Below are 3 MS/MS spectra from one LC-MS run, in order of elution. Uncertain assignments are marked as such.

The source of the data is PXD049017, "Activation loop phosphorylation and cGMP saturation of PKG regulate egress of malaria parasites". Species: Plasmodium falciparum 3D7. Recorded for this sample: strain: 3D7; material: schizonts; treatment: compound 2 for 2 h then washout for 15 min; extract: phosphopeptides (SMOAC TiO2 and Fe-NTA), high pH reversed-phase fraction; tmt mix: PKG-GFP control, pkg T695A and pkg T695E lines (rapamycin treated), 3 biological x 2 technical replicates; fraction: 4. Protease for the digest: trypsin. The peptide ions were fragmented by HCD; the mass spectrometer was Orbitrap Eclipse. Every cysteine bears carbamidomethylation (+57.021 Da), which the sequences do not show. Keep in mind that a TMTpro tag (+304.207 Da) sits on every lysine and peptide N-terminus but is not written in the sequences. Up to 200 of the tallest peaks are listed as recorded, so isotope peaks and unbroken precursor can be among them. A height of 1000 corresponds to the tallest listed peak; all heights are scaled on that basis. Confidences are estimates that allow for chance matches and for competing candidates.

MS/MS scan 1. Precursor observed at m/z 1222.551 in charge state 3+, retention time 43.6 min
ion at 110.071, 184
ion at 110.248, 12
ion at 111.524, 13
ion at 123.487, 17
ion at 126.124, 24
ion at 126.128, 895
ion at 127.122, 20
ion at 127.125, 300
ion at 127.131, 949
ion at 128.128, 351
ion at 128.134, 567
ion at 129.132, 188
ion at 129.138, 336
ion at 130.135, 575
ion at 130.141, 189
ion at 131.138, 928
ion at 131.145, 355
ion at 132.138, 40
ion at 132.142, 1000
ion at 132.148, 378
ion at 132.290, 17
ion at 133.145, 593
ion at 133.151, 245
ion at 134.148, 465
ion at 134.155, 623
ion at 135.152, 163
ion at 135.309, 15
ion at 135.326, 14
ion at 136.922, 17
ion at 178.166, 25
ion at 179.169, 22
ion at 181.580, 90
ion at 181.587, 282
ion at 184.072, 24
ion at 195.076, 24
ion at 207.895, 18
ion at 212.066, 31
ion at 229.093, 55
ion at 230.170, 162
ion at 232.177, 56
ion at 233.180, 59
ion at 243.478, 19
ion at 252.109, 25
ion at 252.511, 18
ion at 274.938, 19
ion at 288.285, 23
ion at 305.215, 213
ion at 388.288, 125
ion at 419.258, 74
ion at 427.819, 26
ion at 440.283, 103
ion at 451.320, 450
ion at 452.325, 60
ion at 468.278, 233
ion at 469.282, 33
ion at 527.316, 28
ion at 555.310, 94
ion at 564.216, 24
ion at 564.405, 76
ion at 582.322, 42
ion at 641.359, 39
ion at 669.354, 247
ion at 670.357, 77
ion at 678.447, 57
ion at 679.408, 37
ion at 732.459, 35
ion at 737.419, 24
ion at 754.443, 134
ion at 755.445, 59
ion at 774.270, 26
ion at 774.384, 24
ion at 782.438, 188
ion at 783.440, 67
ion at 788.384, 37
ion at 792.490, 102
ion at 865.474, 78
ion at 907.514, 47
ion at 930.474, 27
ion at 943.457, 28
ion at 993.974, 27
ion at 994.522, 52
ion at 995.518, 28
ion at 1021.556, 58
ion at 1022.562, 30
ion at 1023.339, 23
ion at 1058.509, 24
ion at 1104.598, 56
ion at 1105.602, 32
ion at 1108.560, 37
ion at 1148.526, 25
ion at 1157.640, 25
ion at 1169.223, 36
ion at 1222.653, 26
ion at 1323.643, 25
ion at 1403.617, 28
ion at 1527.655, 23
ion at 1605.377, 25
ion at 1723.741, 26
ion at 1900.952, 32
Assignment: YSNIM(+15.99)ENT(+79.97)NNHVNNNSNHM(+15.99)NDNNIK, 45%; alternatively YSNIM(+15.99)ENTNNHVNNNS(+79.97)NHM(+15.99)NDNNIK, 45%
From protein: GYF domain-containing protein (PF3D7_0604500, C6KSP3) | Organism: Plasmodium falciparum
Ion assignments for the first candidate: imm H 110.071; tag reporter 126.124; tag reporter 126.128; tag reporter 127.122; tag reporter 127.125; tag reporter 127.131; tag reporter 128.128; tag reporter 128.134; tag reporter 129.132; tag reporter 129.138; tag reporter 130.135; tag reporter 130.141; tag reporter 131.138; tag reporter 131.145; tag reporter 132.138; tag reporter 132.142; tag reporter 132.148; tag reporter 133.145; tag reporter 133.151; tag reporter 134.148; tag reporter 134.155; tag reporter 135.152; int NN 229.093; int NH 252.109; whole tag 305.215; a1+ 440.283; y1+ 451.320; y1+ isotope 452.325; b1+ 468.278; b1+ isotope 469.282; a2+ 527.316; b2+ 555.310; y2+ 564.405; a3+ 641.359; b3+ 669.354; b3+ isotope 670.357; y3+ 678.447; a4+ 754.443; a4+ isotope 755.445; b4+ 782.438; b4+ isotope 783.440; y4+ 792.490; b5-CH4SO+ 865.474; y5+ 907.514; b6-CH4SO+ 994.522; b6-CH4SO+ isotope 995.518; y6+ 1021.556; y6+ isotope 1022.562; b6+ 1058.509; y7-CH4SO+ 1104.598; y7-CH4SO+ isotope 1105.602; b7-CH4SO+ 1108.560; y17-NH3++ 1148.526; b9-CH4SO+ 1403.617

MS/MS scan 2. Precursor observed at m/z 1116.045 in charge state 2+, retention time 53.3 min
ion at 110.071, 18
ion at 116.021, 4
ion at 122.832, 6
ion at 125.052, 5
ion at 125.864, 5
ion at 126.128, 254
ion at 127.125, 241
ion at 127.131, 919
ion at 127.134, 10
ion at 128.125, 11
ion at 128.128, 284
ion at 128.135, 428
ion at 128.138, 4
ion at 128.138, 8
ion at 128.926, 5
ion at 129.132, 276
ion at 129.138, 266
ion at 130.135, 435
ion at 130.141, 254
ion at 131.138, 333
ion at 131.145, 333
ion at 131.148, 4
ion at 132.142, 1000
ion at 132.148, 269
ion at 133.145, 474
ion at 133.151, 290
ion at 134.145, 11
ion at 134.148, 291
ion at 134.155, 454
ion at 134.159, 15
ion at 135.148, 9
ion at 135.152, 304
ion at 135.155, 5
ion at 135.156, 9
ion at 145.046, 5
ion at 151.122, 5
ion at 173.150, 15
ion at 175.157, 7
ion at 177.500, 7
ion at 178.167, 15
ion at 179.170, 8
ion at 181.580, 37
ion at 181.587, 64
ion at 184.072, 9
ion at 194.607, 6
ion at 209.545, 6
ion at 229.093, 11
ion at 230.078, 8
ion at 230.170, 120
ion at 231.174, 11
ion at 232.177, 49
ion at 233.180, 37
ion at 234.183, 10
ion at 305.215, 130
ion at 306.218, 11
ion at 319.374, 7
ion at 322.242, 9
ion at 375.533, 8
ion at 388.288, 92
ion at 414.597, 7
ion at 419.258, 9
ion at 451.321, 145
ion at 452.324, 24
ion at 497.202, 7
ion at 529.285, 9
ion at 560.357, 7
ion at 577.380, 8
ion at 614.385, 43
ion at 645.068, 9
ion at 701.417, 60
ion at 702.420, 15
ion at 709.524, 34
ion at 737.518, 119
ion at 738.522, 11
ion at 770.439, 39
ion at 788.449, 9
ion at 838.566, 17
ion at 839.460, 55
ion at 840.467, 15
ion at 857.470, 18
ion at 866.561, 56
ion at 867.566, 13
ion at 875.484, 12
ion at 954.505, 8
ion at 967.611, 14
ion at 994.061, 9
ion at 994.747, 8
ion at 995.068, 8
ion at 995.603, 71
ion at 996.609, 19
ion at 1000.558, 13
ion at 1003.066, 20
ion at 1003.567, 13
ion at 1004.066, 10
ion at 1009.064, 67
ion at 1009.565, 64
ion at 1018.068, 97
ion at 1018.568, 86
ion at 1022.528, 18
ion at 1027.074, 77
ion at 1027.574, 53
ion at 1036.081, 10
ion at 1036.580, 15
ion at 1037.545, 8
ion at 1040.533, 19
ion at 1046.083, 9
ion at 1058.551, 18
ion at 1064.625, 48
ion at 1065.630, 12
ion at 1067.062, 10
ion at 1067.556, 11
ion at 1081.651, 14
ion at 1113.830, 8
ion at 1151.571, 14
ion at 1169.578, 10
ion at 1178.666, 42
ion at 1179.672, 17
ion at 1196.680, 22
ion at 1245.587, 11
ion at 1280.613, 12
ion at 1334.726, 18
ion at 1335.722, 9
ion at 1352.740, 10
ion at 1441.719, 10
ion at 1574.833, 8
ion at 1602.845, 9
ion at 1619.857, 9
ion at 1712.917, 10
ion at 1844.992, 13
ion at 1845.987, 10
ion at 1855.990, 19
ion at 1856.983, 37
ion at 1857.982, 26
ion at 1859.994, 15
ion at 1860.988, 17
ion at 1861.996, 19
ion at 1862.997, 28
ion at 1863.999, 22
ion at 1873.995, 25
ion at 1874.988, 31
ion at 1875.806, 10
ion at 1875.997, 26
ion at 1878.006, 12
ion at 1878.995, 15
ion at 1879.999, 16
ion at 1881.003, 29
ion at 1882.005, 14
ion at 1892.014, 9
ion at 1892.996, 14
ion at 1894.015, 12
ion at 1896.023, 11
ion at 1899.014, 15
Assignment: KEES(+79.97)NS(+79.97)SSYK, 55%; alternatively KEES(+79.97)NSS(+79.97)SYK, 35%; alternatively KEESNS(+79.97)S(+79.97)SYK, 10%
From protein: Putative histone-lysine N-methyltransferase 1 (SET1, C6KTD2) | Organism: Plasmodium falciparum
Ion assignments for the first candidate: tag reporter 126.128; tag reporter 127.125; tag reporter 127.131; tag reporter 127.134; tag reporter 128.125; tag reporter 128.128; tag reporter 128.135; tag reporter 128.138; tag reporter 128.138; tag reporter 129.132; tag reporter 129.138; tag reporter 130.135; tag reporter 130.141; tag reporter 131.138; tag reporter 131.145; tag reporter 131.148; tag reporter 132.142; tag reporter 132.148; tag reporter 133.145; tag reporter 133.151; tag reporter 134.145; tag reporter 134.148; tag reporter 134.155; tag reporter 134.159; tag reporter 135.148; tag reporter 135.152; tag reporter 135.155; tag reporter 135.156; whole tag 305.215; whole tag isotope 306.218; y1+ 451.321; y1+ isotope 452.324; y2+ 614.385; y3+ 701.417; y3+ isotope 702.420; a1+ 709.524; b1+ 737.518; b1+ isotope 738.522; y4-H2O+ 770.439; y4+ 788.449; a2+ 838.566; y5-H3PO4+ 857.470; b2+ 866.561; b2+ isotope 867.566; a3+ 967.611; b3+ 995.603; b3+ isotope 996.609; b4-H3PO4+ 1064.625; b4-H3PO4+ isotope 1065.630; prec-H3PO4++ 1067.062; prec-H3PO4++ isotope 1067.556; b5-H3PO4+ 1178.666; b5-H3PO4+ isotope 1179.672

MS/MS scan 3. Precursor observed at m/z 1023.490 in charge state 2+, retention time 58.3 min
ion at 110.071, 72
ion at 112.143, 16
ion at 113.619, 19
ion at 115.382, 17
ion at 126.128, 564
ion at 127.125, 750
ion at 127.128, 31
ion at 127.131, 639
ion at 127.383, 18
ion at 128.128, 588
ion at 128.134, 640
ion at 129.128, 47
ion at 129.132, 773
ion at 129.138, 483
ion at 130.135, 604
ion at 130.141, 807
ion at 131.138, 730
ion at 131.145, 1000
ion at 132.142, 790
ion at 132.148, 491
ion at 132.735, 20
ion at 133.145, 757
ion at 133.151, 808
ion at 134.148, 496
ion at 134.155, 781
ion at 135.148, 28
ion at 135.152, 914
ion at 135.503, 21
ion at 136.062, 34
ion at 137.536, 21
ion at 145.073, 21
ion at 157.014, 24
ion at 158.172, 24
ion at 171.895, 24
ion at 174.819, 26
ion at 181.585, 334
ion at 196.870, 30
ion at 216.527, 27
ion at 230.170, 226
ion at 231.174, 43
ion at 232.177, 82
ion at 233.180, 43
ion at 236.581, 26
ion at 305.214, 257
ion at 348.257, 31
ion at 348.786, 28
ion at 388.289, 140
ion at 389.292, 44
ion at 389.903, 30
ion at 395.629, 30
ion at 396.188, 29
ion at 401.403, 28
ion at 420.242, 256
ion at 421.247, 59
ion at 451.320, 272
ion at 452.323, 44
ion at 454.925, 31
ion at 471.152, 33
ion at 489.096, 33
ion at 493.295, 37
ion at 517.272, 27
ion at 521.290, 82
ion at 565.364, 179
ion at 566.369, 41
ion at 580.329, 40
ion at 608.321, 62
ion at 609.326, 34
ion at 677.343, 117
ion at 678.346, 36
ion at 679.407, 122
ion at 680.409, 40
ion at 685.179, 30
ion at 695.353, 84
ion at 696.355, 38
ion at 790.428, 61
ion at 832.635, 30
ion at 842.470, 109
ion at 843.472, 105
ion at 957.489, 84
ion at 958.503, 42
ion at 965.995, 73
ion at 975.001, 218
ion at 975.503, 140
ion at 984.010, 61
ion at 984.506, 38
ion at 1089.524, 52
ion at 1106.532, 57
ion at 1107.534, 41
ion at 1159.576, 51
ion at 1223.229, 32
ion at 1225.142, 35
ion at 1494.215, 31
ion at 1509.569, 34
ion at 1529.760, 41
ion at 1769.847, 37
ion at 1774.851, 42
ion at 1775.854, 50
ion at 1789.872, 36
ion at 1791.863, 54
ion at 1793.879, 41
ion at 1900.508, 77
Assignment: DTSSIS(+79.97)NDYNNK, 90%; alternatively DTSS(+79.97)ISNDYNNK, 5%
Modifications: phosphorylation on S6 | Formula: C70[13C]14H135N18[15N]4O34P | Theoretical neutral mass: 2044.9600 Da | From protein: Protein CINCH (PF3D7_0407800, Q9U0K8) | Organism: Plasmodium falciparum
Ion assignments for the first candidate: tag reporter 126.128; tag reporter 127.125; tag reporter 127.128; tag reporter 127.131; tag reporter 128.128; tag reporter 128.134; tag reporter 129.128; tag reporter 129.132; tag reporter 129.138; tag reporter 130.135; tag reporter 130.141; tag reporter 131.138; tag reporter 131.145; tag reporter 132.142; tag reporter 132.148; tag reporter 133.145; tag reporter 133.151; tag reporter 134.148; tag reporter 134.155; tag reporter 135.148; tag reporter 135.152; whole tag 305.214; b1+ 420.242; b1+ isotope 421.247; y1+ 451.320; y1+ isotope 452.323; a2+ 493.295; b2+ 521.290; y2+ 565.364; y2+ isotope 566.369; a3+ 580.329; b3+ 608.321; b3+ isotope 609.326; b4-H2O+ 677.343; b4-H2O+ isotope 678.346; y3+ 679.407; y3+ isotope 680.409; b4+ 695.353; b4+ isotope 696.355; b5-H2O+ 790.428; y4+ 842.470; y4+ isotope 843.472; y5+ 957.489; b8-H3PO4+ 1106.532; b8-H3PO4+ isotope 1107.534